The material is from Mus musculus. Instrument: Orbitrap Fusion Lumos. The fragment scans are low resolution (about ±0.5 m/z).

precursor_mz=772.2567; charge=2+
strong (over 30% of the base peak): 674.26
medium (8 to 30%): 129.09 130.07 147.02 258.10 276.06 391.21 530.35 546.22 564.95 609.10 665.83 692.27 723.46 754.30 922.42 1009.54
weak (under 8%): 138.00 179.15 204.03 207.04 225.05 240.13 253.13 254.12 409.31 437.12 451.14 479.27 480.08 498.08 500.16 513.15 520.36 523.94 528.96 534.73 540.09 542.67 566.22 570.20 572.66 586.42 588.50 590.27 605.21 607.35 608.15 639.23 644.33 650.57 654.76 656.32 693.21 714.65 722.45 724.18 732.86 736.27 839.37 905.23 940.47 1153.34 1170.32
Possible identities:
1) DDS[Phospho]HSAEDSEDEK, probability 0.85
2) DDSHS[Phospho]AEDSEDEK, probability 0.15
Elemental formula: C55H83N16O34P | Calculated monoisotopic mass: 1542.4995 Da | Precursor mass error: -0.4 ppm | Bonds covered: 7 of 12 | From protein: Nuclear ubiquitous casein and cyclin-dependent kinase substrate 1 (Nucks1, Q80XU3) | Position in protein: 71-83 | Order not fixed by the main ion series: D1-H4, A6-D8
Peak identities under the best match: y1+ 147.02, y2+ 276.06, y3+ 391.21, y4+ 520.36, y5+ 607.35, y8+ 922.42, y9+ 1009.54, b10+ 1153.34, y1-H2O+ 129.09, y2-H2O+ 258.10, y5-NH3+ 590.27, y8-NH3+ 905.23, y10-H2O++ 564.95, y12-H3PO4++ 665.83, b4-H3PO4+ 437.12, b7-H3PO4+ 724.18, b8-H3PO4+ 839.37, b11-H3PO4+ 1170.32, precursor-H3PO4++ 723.46